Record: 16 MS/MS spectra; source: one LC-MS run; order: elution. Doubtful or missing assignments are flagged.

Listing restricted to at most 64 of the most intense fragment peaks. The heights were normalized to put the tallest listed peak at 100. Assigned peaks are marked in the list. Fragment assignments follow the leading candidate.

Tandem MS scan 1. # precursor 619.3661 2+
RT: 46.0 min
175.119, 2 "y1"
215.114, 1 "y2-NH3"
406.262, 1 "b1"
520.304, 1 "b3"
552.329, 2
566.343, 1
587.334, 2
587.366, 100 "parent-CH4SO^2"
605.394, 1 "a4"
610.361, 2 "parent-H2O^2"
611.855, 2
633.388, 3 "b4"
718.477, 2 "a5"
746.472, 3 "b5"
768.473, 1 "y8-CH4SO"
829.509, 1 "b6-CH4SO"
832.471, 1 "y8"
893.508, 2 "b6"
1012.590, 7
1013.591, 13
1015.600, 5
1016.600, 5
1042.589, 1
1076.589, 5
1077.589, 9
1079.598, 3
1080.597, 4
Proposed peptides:
1. [TMTpro]-TGGIIM[Oxidation]LGR (90%)
Modifications: a TMTpro tag on the N-terminus and oxidation on M6 | Elemental formula: C47[13C]7H97N13[15N]2O15S | Bond coverage: 6 of 8

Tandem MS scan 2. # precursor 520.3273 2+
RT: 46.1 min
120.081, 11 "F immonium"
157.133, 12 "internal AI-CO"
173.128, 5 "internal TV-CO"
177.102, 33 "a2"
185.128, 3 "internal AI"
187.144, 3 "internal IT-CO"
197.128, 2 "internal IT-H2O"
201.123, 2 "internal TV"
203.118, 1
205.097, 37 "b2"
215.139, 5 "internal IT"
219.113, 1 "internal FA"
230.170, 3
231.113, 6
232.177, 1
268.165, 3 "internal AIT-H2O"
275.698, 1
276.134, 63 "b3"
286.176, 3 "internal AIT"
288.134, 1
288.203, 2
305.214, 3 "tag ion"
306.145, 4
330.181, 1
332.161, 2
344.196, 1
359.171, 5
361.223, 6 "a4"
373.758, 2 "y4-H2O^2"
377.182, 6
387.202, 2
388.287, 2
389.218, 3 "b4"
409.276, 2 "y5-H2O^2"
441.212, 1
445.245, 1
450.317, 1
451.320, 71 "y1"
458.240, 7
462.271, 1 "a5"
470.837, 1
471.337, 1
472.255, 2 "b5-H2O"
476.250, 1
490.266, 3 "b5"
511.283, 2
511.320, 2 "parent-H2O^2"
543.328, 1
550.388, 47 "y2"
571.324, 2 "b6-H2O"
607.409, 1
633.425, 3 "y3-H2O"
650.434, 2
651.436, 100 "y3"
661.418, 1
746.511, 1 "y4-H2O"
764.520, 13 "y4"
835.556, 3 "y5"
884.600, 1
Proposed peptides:
1. GFAITVK[TMTpro] (98%)
Modifications: a TMTpro tag on K7 | Elemental formula: C43[13C]7H83N9[15N]2O12 | Bond coverage: 5 of 6

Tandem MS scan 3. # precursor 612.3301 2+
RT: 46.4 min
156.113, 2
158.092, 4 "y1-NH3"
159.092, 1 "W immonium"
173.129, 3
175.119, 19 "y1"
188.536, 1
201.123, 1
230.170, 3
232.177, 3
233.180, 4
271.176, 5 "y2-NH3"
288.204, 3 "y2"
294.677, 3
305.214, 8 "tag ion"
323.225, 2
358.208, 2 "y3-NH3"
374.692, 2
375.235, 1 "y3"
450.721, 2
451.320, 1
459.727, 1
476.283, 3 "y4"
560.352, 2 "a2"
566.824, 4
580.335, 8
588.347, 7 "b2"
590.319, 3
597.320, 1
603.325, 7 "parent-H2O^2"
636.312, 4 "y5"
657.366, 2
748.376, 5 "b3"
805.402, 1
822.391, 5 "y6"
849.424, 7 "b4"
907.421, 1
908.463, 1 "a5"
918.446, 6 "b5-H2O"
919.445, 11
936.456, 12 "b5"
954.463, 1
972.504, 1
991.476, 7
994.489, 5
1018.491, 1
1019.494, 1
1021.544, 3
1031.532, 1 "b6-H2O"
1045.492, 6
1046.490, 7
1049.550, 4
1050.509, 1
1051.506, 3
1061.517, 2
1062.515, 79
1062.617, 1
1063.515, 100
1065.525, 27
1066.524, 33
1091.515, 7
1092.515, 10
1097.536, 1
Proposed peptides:
1. [TMTpro]-PWC[Carbamidomethyl]TSLR (99%)
Modifications: a TMTpro tag on the N-terminus and carbamidomethylation on C3 | Elemental formula: C48[13C]7H87N13[15N]2O14S | Bond coverage: 6 of 6

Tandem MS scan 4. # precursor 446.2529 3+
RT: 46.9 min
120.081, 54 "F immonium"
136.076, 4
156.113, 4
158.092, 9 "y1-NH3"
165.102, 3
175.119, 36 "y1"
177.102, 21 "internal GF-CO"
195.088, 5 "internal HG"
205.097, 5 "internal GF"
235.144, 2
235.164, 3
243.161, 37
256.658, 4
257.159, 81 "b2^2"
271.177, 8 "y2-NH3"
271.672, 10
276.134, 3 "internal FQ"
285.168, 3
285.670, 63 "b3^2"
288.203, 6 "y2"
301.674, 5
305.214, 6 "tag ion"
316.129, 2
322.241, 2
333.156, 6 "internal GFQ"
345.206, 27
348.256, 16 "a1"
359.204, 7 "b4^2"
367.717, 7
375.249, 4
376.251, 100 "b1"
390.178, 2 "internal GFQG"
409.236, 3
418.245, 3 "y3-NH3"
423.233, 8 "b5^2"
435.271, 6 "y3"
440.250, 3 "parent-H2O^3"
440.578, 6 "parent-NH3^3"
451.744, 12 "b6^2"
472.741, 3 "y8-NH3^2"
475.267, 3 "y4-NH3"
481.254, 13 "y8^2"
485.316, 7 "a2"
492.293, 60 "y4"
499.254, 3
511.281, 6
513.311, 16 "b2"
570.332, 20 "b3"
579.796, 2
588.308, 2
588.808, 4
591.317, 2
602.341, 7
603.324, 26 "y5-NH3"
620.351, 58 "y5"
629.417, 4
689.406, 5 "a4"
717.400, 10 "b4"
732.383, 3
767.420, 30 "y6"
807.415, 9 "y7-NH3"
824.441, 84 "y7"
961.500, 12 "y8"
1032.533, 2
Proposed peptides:
1. [TMTpro]-AHGFQGFLR (99%)
Modifications: a TMTpro tag on the N-terminus | Elemental formula: C56[13C]7H94N16[15N]2O14 | Bond coverage: 8 of 8

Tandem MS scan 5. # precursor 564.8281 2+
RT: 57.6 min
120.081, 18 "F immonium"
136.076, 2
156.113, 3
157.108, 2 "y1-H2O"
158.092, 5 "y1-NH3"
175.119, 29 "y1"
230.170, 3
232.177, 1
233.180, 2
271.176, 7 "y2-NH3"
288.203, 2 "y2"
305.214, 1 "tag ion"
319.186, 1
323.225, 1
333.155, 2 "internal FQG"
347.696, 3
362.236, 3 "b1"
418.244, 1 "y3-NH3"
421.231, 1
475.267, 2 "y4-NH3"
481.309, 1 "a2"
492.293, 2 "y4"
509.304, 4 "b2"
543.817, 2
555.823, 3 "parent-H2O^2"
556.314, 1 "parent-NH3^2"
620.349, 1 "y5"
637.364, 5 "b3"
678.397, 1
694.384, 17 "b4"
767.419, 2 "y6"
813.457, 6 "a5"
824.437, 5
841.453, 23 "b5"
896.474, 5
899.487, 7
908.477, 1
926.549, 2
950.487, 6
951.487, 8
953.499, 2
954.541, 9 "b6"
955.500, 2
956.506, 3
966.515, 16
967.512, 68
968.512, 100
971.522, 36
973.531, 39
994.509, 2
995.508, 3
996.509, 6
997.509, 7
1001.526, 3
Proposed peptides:
1. [TMTpro]-GFQGFLR (99%)
Modifications: a TMTpro tag on the N-terminus | Elemental formula: C47[13C]7H82N12[15N]2O12 | Bond coverage: 6 of 6

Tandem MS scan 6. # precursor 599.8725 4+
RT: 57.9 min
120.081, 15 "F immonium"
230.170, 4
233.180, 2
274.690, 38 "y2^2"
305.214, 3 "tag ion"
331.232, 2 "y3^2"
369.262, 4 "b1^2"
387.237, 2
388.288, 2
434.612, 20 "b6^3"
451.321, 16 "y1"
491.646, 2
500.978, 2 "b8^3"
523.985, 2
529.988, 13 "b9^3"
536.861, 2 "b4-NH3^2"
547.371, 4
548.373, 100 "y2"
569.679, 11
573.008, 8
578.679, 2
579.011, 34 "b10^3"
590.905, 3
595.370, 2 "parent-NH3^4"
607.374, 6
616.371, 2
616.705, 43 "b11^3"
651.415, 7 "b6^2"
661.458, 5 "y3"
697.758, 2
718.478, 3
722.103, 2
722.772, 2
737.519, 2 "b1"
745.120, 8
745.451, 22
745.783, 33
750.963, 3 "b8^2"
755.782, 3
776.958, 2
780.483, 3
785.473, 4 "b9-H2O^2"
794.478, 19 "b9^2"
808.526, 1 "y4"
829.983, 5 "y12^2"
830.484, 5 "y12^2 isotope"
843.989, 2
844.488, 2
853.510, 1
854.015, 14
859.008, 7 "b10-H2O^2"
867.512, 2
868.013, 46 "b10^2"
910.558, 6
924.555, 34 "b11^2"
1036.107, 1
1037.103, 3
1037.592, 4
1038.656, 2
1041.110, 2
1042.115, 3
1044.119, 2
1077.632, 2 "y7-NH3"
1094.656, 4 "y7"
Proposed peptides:
1. [TMTpro]-K[TMTpro]PVRPDQASFLPK[TMTpro] via the M+1 peak (99%)
Modifications: a TMTpro tag on the N-terminus, a TMTpro tag on K1 and a TMTpro tag on K13 | Elemental formula: C92[13C]21H186N22[15N]6O27 | Bond coverage: 7 of 12

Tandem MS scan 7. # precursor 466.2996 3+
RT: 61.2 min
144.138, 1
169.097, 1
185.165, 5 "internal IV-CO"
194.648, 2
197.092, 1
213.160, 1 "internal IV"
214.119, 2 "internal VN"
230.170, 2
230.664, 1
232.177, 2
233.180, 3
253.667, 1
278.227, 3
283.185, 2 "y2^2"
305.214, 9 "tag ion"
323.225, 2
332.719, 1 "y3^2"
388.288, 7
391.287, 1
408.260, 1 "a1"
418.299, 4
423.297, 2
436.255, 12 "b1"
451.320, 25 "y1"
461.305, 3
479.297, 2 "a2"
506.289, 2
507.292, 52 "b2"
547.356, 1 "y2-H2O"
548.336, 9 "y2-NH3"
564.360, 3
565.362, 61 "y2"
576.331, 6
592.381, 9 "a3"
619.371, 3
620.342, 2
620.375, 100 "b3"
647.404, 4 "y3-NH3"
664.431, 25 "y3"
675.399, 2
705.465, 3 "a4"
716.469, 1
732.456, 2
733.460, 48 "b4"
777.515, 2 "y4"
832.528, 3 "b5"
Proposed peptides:
1. [TMTpro]-MAIIVNK[TMTpro] (99%)
Modifications: a TMTpro tag on the N-terminus and a TMTpro tag on K7 | Elemental formula: C51[13C]14H115N11[15N]4O15S | Bond coverage: 6 of 6

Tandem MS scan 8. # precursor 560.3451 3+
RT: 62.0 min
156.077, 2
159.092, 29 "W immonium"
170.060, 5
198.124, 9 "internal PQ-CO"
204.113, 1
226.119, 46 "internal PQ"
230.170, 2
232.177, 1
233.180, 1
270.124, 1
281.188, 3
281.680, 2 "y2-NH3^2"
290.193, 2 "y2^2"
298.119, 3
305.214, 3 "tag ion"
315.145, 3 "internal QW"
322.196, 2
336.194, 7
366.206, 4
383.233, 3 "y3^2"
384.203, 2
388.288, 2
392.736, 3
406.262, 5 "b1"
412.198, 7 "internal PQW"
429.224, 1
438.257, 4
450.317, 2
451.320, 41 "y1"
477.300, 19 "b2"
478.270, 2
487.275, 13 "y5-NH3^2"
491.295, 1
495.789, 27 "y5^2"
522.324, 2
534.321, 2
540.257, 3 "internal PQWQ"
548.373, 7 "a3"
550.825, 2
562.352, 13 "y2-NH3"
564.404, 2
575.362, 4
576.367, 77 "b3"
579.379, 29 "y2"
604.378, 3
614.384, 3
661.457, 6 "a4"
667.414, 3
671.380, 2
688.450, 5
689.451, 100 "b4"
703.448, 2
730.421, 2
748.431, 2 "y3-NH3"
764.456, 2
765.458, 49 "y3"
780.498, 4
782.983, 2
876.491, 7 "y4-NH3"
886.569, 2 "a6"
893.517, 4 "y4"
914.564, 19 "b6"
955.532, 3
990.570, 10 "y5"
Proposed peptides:
1. [TMTpro]-TAVIPQWQK[TMTpro] (99%)
Modifications: a TMTpro tag on the N-terminus and a TMTpro tag on K9 | Elemental formula: C66[13C]14H129N15[15N]4O19 | Bond coverage: 8 of 8

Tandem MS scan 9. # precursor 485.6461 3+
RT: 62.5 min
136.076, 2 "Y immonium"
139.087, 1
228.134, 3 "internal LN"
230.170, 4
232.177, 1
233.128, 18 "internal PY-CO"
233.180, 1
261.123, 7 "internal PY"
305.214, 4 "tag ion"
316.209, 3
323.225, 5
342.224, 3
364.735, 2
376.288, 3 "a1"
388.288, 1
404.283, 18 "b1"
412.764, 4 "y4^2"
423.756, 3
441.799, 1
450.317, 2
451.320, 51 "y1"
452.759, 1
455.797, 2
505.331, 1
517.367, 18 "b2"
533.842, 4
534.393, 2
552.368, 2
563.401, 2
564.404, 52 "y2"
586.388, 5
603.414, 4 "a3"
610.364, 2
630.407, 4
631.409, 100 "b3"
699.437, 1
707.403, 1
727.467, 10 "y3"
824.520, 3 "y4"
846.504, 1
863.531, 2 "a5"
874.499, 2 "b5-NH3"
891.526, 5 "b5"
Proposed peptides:
1. [TMTpro]-VLNPYIK[TMTpro] (99%)
Modifications: a TMTpro tag on the N-terminus and a TMTpro tag on K7 | Elemental formula: C57[13C]14H117N11[15N]4O16 | Bond coverage: 6 of 6

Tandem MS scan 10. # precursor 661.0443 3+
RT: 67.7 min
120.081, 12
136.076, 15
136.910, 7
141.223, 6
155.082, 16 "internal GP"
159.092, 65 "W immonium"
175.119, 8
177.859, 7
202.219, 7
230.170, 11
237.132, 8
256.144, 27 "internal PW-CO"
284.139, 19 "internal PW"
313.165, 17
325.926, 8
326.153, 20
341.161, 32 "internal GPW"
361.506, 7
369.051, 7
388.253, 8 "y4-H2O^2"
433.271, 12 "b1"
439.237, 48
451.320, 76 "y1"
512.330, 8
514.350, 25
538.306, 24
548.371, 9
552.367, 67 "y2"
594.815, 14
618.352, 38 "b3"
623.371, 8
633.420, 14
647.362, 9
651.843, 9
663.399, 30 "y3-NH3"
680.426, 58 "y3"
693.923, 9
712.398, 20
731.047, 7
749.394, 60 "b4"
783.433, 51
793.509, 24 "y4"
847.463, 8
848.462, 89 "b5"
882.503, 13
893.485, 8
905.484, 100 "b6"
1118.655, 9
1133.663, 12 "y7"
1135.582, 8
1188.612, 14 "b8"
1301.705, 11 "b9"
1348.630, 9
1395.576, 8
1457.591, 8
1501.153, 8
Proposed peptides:
1. [TMTpro]-QANMVGPWIQTK[TMTpro] (99%)
Modifications: a TMTpro tag on the N-terminus and a TMTpro tag on K12 | Elemental formula: C77[13C]14H147N19[15N]4O23S | Bond coverage: 9 of 11

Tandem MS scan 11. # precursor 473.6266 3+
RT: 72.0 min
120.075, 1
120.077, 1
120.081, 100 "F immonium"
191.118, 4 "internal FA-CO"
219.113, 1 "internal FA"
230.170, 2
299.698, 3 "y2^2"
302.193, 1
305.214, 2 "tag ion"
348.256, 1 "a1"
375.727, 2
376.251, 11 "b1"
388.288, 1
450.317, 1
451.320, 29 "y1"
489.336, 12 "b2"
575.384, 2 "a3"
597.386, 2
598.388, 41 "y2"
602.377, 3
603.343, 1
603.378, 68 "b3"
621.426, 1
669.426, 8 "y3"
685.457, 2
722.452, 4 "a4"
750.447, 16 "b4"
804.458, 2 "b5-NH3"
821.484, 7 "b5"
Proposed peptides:
1. [TMTpro]-ALNFAFK[TMTpro] (99%)
Modifications: a TMTpro tag on the N-terminus and a TMTpro tag on K7 | Elemental formula: C56[13C]14H109N11[15N]4O15 | Bond coverage: 6 of 6

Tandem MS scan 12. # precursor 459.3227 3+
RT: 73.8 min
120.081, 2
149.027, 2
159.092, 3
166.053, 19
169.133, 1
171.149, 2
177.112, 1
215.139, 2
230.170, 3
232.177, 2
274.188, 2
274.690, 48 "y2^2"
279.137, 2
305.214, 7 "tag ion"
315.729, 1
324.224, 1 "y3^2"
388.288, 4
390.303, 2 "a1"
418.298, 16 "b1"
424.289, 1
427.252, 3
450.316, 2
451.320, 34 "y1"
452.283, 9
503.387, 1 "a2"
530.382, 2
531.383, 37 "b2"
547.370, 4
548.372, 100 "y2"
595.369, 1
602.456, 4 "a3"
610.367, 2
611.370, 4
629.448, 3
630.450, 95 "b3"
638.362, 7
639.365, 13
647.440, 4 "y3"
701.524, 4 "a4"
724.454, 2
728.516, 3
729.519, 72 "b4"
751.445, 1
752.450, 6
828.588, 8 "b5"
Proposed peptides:
1. [TMTpro]-LLVVVPK[TMTpro] (99%)
Modifications: a TMTpro tag on the N-terminus and a TMTpro tag on K7 | Elemental formula: C54[13C]14H120N10[15N]4O14 | Bond coverage: 6 of 6

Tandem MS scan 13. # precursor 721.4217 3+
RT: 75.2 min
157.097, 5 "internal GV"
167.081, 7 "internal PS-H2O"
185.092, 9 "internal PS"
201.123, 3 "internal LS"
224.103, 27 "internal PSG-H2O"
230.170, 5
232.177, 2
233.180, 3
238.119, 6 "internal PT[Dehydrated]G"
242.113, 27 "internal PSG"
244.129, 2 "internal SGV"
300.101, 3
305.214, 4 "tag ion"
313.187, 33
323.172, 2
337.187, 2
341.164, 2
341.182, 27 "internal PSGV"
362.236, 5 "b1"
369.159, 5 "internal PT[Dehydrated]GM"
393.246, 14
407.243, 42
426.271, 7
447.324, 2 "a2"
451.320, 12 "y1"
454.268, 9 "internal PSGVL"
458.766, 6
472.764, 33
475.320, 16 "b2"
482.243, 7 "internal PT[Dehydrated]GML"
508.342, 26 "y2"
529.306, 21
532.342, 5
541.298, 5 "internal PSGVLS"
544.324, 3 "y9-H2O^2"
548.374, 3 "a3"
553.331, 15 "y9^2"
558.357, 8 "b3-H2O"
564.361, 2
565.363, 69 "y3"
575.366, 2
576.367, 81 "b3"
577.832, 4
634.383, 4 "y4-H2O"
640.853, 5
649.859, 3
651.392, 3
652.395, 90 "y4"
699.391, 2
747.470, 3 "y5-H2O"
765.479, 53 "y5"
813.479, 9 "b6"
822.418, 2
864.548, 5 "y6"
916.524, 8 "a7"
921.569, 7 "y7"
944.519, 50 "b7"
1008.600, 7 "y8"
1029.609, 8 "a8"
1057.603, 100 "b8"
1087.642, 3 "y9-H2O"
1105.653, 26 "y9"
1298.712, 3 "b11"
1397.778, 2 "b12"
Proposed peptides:
1. [TMTpro]-GLTPT[Dehydrated]GMLPSGVLSGGK[TMTpro] (85%)
Modifications: a TMTpro tag on the N-terminus, dehydration on T5 and a TMTpro tag on K17 | Elemental formula: C84[13C]14H166N20[15N]4O27S | Bond coverage: 14 of 16

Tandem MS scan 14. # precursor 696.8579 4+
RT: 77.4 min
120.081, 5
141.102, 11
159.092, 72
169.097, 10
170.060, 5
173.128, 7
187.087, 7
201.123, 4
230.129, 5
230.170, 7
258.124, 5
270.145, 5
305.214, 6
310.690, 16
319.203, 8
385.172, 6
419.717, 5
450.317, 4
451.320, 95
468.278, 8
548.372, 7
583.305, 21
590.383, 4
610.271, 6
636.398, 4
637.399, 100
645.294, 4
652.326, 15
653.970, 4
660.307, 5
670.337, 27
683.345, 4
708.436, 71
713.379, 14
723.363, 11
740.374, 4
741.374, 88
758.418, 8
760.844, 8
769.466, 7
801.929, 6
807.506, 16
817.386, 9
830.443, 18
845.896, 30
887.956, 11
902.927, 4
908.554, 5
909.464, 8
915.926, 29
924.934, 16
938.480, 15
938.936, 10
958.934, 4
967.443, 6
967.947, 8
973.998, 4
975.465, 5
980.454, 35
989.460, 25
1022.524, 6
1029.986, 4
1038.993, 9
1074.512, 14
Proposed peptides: not identified

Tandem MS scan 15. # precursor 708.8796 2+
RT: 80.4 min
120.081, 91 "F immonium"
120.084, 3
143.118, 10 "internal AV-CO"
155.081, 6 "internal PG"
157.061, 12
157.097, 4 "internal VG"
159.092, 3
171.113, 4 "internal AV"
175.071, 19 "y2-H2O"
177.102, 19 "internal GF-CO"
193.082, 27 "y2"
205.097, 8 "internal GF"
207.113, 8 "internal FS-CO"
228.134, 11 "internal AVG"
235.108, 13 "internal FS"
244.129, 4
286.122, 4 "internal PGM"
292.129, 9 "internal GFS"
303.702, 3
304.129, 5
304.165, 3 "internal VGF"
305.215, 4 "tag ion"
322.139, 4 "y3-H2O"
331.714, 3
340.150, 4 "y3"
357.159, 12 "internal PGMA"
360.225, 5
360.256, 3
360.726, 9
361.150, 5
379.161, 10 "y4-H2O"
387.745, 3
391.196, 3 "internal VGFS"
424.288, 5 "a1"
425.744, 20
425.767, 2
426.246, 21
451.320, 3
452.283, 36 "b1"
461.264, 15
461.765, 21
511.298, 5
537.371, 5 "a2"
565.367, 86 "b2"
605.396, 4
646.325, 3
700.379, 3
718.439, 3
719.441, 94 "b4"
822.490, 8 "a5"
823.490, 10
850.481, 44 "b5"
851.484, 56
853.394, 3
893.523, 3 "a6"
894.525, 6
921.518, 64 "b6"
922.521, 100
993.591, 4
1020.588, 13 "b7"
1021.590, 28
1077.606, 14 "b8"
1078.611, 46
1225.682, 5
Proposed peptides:
1. [TMTpro]-FLPGMAVGFSS (99%)
Modifications: a TMTpro tag on the N-terminus | Elemental formula: C60[13C]7H102N12[15N]2O17S | Bond coverage: 8 of 10

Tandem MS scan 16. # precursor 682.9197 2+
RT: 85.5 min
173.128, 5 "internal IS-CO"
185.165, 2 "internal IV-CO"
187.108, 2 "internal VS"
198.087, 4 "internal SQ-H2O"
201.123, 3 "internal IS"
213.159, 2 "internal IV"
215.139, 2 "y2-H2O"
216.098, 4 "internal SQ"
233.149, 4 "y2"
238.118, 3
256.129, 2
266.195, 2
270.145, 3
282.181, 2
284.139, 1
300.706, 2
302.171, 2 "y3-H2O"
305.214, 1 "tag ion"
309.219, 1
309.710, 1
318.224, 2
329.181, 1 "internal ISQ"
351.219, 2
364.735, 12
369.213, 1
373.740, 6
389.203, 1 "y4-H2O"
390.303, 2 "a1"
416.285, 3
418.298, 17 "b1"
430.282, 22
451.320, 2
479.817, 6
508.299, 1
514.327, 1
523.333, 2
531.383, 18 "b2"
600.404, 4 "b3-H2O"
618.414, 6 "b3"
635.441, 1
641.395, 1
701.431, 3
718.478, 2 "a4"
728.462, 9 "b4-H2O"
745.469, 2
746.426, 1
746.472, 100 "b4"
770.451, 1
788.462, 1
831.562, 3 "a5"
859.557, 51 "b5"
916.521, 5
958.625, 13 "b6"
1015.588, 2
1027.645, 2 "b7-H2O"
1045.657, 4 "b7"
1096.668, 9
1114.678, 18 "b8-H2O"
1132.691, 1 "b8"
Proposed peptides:
1. [TMTpro]-LISQIVSSIT (99%)
Modifications: a TMTpro tag on the N-terminus | Elemental formula: C55[13C]7H110N12[15N]2O19 | Bond coverage: 8 of 9

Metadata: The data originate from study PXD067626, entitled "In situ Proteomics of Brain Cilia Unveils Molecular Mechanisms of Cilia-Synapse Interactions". Taxon: Mus musculus. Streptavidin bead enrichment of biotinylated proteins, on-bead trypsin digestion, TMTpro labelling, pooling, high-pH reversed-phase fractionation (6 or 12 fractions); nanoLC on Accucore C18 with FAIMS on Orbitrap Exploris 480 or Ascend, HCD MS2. Conditions of this sample: extract: streptavidin-enriched biotinylated proteins; fraction: fraction 11. Proteolysis: trypsin. Frag. method: HCD.